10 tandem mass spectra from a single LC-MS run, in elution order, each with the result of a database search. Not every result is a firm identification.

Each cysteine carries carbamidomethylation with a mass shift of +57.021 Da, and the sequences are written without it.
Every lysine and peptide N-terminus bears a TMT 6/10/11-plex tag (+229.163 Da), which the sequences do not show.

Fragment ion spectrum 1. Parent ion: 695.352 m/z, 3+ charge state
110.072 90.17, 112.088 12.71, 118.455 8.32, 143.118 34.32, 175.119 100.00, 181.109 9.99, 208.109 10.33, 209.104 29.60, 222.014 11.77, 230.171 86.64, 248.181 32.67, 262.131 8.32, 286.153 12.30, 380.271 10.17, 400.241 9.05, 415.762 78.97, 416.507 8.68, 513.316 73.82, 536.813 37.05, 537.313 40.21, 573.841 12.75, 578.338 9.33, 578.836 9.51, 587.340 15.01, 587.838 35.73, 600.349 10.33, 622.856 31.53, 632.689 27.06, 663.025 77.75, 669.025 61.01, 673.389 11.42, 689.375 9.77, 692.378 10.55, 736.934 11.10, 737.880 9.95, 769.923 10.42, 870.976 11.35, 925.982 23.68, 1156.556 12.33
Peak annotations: immonium R-NH3 at 112.088 | y1 at 175.119 | tag ion at 230.171 | y2-NH3 at 286.153 | b3 2+ at 415.762 | y4 at 513.316 | b5 2+ at 536.813 | b5 2+ M+1 at 537.313 | b6-H2O 2+ at 578.338 | b6-H2O 2+ M+1 at 578.836 | b6 2+ at 587.340 | b7 2+ at 622.856 | y10-H3PO4 at 1156.556
Proposed peptide: QKDQNTACS[+79.9663]PLQR
Confidence: 98%
Modified residues: phosphorylation on S9 | Protein: Dihydropyrimidine dehydrogenase [NADP(+)] (Dpyd, Q8CHR6) | Position in protein: 897-909 | Organism: Mus musculus

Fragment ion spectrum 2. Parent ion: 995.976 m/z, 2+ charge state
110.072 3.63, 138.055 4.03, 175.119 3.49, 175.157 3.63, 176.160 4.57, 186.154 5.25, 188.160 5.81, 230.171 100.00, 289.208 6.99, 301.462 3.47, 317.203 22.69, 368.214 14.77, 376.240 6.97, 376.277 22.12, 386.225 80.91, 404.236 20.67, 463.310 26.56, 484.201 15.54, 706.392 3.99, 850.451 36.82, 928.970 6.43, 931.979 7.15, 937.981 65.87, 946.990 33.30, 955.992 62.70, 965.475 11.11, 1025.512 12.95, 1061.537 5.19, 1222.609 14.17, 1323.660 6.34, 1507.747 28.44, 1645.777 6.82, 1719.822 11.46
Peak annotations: tag ion at 230.171 | a1 at 289.208 | b1 at 317.203 | y1 at 376.277 | b2-H3PO4 at 386.225 | y2 at 463.310 | b2 at 484.201 | y4 at 706.392 | y6 at 850.451 | p-H3PO4 2+ at 946.990 | y7 at 965.475 | y8-NH3 at 1061.537 | y10 at 1222.609 | y11 at 1323.660 | y13 at 1507.747
Proposed peptide: SS[+79.9663]PSTGSLDSGNESK
Confidence: 95%
Modified residues: phosphorylation on S2 | Protein: Arf-GAP with coiled-coil, ANK repeat and PH domain-containing protein 2 (Acap2, Q6ZQK5) | Position in protein: 378-392 | Organism: Mus musculus

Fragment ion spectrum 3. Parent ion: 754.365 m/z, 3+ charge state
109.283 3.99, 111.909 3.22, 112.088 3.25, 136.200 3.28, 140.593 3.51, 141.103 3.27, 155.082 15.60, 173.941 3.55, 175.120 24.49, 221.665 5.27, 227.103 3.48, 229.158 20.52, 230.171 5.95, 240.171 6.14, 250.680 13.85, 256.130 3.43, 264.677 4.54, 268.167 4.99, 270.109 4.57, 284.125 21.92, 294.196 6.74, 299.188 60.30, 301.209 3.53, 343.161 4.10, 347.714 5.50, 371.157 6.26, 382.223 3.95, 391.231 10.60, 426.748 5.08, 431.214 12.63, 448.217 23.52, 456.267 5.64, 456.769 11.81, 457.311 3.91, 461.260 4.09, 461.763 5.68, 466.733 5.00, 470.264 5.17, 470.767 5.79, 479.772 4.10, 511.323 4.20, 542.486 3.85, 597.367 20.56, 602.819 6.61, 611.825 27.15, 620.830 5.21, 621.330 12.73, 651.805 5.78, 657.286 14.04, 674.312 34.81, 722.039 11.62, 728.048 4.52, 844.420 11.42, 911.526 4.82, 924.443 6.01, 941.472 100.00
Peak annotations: immonium R-NH3 at 112.088 | internal PG at 155.082 | y1 at 175.120 | internal PE at 227.103 | b2 2+ at 229.158 | tag ion at 230.171 | internal PSA at 256.130 | b3 2+ at 264.677 | internal PGL at 268.167 | internal DPG at 270.109 | internal PAD at 284.125 | b4-H3PO4 2+ at 299.188 | b1 at 301.209 | internal PSAS at 343.161 | b5-H3PO4 2+ at 347.714 | internal SPAD at 371.157 | b6-H3PO4 2+ at 391.231 | b7-H3PO4 2+ at 426.748 | b6-H2O 2+ at 431.214 | y4 at 448.217 | b2 at 457.311 | b7-H2O 2+ at 466.733 | b8-H3PO4 2+ at 470.264 | b8-H3PO4 2+ M+1 at 470.767 | b3-NH3 at 511.323 | b4-H3PO4 at 597.367 | b11-H3PO4 2+ at 611.825 | b11-H2O 2+ at 651.805 | y6-NH3 at 657.286 | y6 at 674.312 | y8 at 844.420 | y9-NH3 at 924.443 | y9 at 941.472
Proposed peptide: ARAS[+79.9663]PSASPADPGLPEGSER
Confidence: 99%
Modified residues: phosphorylation on S4 | Protein: Regulator of G-protein signaling 20 (Rgs20, Q9QZB1) | Position in protein: 10-29 | Organism: Mus musculus

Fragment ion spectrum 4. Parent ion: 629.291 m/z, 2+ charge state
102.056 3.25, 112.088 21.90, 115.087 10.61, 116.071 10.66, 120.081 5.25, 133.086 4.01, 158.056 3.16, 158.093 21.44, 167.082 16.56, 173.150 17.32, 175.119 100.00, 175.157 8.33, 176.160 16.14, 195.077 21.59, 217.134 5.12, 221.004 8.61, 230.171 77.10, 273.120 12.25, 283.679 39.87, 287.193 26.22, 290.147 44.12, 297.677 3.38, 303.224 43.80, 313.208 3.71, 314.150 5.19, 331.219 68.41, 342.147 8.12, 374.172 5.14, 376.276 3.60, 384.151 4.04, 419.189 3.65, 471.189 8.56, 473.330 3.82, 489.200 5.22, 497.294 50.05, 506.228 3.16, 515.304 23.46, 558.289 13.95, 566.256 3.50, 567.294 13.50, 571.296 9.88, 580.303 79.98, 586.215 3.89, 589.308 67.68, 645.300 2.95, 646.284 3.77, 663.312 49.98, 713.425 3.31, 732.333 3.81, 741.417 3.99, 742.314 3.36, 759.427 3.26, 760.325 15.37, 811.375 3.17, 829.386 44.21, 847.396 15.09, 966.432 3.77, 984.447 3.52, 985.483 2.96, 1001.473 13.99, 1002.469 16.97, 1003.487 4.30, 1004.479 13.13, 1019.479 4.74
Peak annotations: immonium E at 102.056 | immonium R-NH3 at 112.088 | immonium F at 120.081 | y1-NH3 at 158.093 | y1 at 175.119 | tag ion at 230.171 | y2-NH3 at 273.120 | y2 at 290.147 | a1 at 303.224 | b1 at 331.219 | internal PFE at 374.172 | y3 at 419.189 | internal PFED at 489.200 | b3-H3PO4 at 497.294 | y4 at 566.256 | p-H3PO4 2+ at 580.303 | y5-H2O at 645.300 | y5-NH3 at 646.284 | y5 at 663.312 | y6-H3PO4 at 732.333 | b5-H3PO4 at 741.417 | y7-H3PO4 at 829.386 | b7-H3PO4 at 985.483
Proposed peptide: TPS[+79.9663]PFEDR
Confidence: 99%
Modified residues: phosphorylation on S3 | Protein: Leucine-rich repeat-containing protein 7 (Lrrc7, Q80TE7) | Position in protein: 848-855 | Organism: Mus musculus

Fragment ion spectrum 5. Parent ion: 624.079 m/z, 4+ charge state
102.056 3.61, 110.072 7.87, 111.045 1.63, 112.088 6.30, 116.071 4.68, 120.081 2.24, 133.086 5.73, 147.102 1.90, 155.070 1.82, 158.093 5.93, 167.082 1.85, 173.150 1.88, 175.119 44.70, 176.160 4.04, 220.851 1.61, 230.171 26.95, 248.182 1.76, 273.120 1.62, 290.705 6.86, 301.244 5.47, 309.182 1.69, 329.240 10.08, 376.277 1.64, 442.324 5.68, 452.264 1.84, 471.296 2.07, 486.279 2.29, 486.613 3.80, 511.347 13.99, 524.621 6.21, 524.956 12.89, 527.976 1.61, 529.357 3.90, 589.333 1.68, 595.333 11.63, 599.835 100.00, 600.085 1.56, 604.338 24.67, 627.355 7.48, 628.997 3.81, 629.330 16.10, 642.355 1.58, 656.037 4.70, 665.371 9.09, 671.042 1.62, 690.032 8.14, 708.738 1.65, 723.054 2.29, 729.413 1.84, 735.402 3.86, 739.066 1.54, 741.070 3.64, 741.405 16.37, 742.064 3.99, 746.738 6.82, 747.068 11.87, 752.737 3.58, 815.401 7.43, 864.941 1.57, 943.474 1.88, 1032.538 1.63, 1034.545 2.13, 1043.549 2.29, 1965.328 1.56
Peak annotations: immonium E at 102.056 | immonium R-NH3 at 112.088 | y1-NH3 at 158.093 | y1 at 175.119 | tag ion at 230.171 | y2-NH3 at 273.120 | a1 at 301.244 | b1 at 329.240 | b2 at 442.324 | y10 3+ at 486.279 | y10 3+ M+1 at 486.613 | b3-H3PO4 at 511.347 | y11 3+ at 524.621 | y14 3+ at 628.997 | y9-NH3 2+ at 642.355 | y7 at 815.401
Proposed peptide: VIS[+79.9663]PSEDRKQPSNNLDR
Confidence: 50%
Other contenders: VISPS[+79.9663]EDRKQPSNNLDR (confidence 50%)
Same sequence; the site is what is uncertain.
Protein: Protein kinase C alpha type (Prkca, P20444) | Position in protein: 317-333 | Organism: Mus musculus

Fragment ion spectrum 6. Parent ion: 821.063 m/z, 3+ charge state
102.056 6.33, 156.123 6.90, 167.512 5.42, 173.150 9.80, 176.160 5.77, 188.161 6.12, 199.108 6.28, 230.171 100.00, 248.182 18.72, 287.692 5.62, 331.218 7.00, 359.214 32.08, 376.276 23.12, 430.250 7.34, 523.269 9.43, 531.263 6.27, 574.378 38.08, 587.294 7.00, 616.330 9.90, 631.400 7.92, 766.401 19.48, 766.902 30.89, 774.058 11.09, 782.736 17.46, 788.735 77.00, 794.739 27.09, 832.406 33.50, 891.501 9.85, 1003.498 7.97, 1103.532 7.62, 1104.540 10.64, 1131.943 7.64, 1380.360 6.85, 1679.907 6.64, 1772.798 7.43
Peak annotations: immonium E at 102.056 | tag ion at 230.171 | y3 2+ at 287.692 | a1 at 331.218 | b1 at 359.214 | y1 at 376.276 | b2 at 430.250 | b7 2+ at 523.269 | y3 at 574.378 | b8 2+ at 587.294 | b3 at 616.330 | y12-H3PO4 2+ at 766.401 | y12-H3PO4 2+ M+1 at 766.902 | b5 at 832.406 | y6 at 891.501
Proposed peptide: EAWTDGRQS[+79.9663]TESETPTK
Confidence: 45%
Other contenders: EAWTDGRQST[+79.9663]ESETPTK (confidence 35%); EAWTDGRQSTESET[+79.9663]PTK (confidence 15%)
Same sequence; the site is what is uncertain.
Protein: GRB2-associated-binding protein 1 (Gab1, Q9QYY0) | Position in protein: 676-692 | Organism: Mus musculus

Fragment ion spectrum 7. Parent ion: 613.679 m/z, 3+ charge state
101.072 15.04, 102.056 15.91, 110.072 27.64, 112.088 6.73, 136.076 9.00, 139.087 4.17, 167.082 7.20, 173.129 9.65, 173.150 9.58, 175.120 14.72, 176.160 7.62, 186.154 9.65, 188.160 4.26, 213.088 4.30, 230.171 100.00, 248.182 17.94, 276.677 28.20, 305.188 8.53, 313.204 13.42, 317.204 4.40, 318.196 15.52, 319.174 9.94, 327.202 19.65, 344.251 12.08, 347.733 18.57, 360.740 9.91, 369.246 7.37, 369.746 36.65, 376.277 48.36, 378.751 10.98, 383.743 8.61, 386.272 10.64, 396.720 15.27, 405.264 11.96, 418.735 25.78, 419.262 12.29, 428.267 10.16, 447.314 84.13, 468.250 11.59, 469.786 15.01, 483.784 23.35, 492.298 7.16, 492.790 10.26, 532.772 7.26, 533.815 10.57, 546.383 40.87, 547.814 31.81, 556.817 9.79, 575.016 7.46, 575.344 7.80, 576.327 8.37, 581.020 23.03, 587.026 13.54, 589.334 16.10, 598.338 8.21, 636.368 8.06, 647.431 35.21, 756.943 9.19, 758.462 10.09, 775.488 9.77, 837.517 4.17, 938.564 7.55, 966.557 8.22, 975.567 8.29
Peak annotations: immonium Q at 101.072 | immonium E at 102.056 | immonium R-NH3 at 112.088 | tag ion at 230.171 | b3-H3PO4 2+ at 276.677 | b4-H3PO4 2+ at 327.202 | y1 at 376.277 | b5-H3PO4 2+ at 383.743 | b1 at 386.272 | b6-H3PO4 2+ at 419.262 | y2 at 447.314 | b6 2+ at 468.250 | b7-H3PO4 2+ at 483.784 | b7 2+ at 532.772 | y3 at 546.383 | b8-H3PO4 2+ at 547.814 | p-H3PO4 3+ at 581.020 | b9-H3PO4 2+ at 598.338 | y4 at 647.431 | y5-NH3 at 758.462 | y5 at 775.488 | b6-H3PO4 at 837.517 | b7-H3PO4 at 966.557 | y7 at 975.567
Proposed peptide: RPS[+79.9663]TIAEQTVAK
Confidence: 95%
Modified residues: phosphorylation on S3 | Protein: Serine/threonine-protein kinase SIK2 (Sik2, Q8CFH6) | Position in protein: 356-367 | Organism: Mus musculus

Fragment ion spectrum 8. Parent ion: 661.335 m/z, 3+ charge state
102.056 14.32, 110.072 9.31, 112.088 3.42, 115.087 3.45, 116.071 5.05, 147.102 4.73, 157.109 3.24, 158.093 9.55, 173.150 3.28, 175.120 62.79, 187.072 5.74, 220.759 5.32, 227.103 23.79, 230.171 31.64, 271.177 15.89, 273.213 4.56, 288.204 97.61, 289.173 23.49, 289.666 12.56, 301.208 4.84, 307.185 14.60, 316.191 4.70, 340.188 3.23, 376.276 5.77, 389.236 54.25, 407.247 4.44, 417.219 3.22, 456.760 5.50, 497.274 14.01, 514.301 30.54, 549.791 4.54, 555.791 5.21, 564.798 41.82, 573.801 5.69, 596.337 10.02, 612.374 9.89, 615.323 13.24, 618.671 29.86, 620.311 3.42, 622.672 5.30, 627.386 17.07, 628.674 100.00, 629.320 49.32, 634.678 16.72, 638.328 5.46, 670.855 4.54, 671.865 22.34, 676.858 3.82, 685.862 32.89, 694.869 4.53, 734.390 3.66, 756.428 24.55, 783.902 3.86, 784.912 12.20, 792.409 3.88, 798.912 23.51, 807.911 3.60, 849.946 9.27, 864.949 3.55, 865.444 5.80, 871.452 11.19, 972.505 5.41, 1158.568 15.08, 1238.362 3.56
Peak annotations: immonium E at 102.056 | immonium R-NH3 at 112.088 | y1-H2O at 157.109 | y1-NH3 at 158.093 | y1 at 175.120 | internal GE at 187.072 | internal PE at 227.103 | tag ion at 230.171 | y2-NH3 at 271.177 | a1 at 273.213 | y2 at 288.204 | b1 at 301.208 | b4-H3PO4 2+ at 307.185 | internal ELP at 340.188 | b7-H3PO4 2+ at 456.760 | y4-NH3 at 497.274 | y4 at 514.301 | b9-H3PO4 2+ at 564.798 | y5 at 627.386 | p-H3PO4 3+ at 628.674 | b10-H3PO4 2+ at 629.320 | b11-H3PO4 2+ at 685.862 | b12-H3PO4 2+ at 734.390 | y6 at 756.428 | y14-H3PO4 2+ at 792.409 | b13-H3PO4 2+ at 798.912 | y7 at 871.452 | y8 at 972.505 | y10 at 1158.568
Proposed peptide: ASS[+79.9663]RIGETDELPEIR
Confidence: 50%
Other contenders: AS[+79.9663]SRIGETDELPEIR (confidence 50%)
Same sequence; the site is what is uncertain.
Protein: Bridge-like lipid transfer protein family member 1 (Bltp1, A2AAE1) | Position in protein: 3634-3648 | Organism: Mus musculus

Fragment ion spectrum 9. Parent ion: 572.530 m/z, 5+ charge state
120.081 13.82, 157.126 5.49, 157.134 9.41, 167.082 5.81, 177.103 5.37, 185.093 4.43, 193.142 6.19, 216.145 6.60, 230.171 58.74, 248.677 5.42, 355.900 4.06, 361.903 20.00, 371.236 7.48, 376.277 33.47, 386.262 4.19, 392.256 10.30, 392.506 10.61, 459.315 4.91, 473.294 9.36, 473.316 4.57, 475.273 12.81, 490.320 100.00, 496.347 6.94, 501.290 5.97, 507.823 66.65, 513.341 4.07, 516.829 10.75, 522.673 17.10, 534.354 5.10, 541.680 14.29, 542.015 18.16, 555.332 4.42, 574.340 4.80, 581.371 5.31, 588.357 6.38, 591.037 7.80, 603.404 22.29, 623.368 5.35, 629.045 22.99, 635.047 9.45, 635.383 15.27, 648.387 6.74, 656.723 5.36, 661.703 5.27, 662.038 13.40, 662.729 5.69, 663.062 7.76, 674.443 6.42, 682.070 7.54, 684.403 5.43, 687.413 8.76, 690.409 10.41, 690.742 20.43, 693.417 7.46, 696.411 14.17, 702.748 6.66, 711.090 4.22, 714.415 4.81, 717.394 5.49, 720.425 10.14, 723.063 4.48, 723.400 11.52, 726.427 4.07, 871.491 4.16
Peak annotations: immonium F at 120.081 | tag ion at 230.171 | y1 at 376.277 | y2-NH3 at 473.294 | b5 2+ at 473.316 | b3 at 475.273 | y2 at 490.320 | b6-H3PO4 2+ at 507.823 | b9 3+ at 555.332 | b10 3+ at 574.340 | b4 at 588.357 | y3 at 603.404 | b11 3+ at 623.368 | b12 3+ at 661.703 | y4 at 674.443 | internal PPKGFD at 871.491
Proposed peptide: SGTLKS[+79.9663]PPKGFDTTAINK
Confidence: 90%
Modified residues: phosphorylation on S6 | Protein: Rho guanine nucleotide exchange factor 7 (Arhgef7, Q9ES28) | Position in protein: 231-248 | Organism: Mus musculus

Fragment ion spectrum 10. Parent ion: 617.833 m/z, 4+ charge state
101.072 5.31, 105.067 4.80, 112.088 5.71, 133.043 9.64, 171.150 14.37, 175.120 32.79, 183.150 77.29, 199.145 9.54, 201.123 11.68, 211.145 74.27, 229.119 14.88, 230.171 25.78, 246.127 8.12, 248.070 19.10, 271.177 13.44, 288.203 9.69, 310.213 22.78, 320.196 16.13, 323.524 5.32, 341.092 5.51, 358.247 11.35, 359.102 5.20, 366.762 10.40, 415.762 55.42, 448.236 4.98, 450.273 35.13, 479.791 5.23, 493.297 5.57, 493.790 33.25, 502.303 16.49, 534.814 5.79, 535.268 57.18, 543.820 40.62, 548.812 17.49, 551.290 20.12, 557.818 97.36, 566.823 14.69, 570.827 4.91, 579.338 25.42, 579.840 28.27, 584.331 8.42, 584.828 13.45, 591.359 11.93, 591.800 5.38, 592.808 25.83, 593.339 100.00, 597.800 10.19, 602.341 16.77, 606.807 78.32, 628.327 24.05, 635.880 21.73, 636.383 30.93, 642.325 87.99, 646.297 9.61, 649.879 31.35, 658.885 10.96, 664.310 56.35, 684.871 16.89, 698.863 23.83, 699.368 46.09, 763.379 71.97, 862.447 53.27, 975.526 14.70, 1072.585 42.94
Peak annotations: immonium Q at 101.072 | immonium R-NH3 at 112.088 | immonium C(cam) at 133.043 | internal VV-CO at 171.150 | y1 at 175.120 | internal IP-CO at 183.150 | internal VV at 199.145 | internal VE-CO at 201.123 | internal IP at 211.145 | internal VE at 229.119 | tag ion at 230.171 | internal SC at 248.070 | y2-NH3 at 271.177 | y2 at 288.203 | internal PLV at 310.213 | b2 2+ at 358.247 | b3 2+ at 415.762 | y3 at 448.236 | b4-H3PO4 2+ at 450.273 | b5-H3PO4 2+ at 493.790 | y4 at 535.268 | b6-H3PO4 2+ at 557.818 | y10-H2O 2+ at 584.331 | y10-NH3 2+ at 584.828 | y10 2+ at 593.339 | b6-H2O 2+ at 597.800 | b6 2+ at 606.807 | b7 2+ at 642.325 | y5-H2O at 646.297 | b8-H3PO4 2+ at 649.879 | y5 at 664.310 | b8 2+ at 698.863 | y6 at 763.379 | y7 at 862.447 | y8 at 975.526 | y9 at 1072.585
Proposed peptide: KQDS[+79.9663]SQAIPLVVESCIR
Confidence: 95%
Modified residues: phosphorylation on S4 | Protein: SLIT-ROBO Rho GTPase-activating protein 2 (Srgap2, Q91Z67) | Position in protein: 497-513 | Organism: Mus musculus

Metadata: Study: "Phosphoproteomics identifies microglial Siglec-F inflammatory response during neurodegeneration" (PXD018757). Species of origin: Mus musculus. Sample conditions: method: TMT labelled, phosphopeptide enrichment, LC-MS/MS. Proteins were subjected to digestion with trypsin. The experiment used HCD for fragmentation.